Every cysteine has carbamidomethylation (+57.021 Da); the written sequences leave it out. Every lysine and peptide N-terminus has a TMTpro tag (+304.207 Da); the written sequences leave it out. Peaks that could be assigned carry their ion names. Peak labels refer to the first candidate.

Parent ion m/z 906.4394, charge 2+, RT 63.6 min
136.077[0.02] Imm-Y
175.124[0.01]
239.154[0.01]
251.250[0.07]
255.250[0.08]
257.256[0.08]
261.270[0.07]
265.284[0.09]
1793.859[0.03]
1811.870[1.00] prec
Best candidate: STSESYTQSFQSR
Probability: 0.60
Precursor neutral mass: 1810.864 Da

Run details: Sample: Cricetulus griseus. Sample details: run type: fraction series; strain: CHO-K1 GS; material: cells; extract: tryptic peptides, high pH reversed-phase fraction; fraction: fraction 2. Digestion enzyme: trypsin. Which instrument? timsTOF Pro.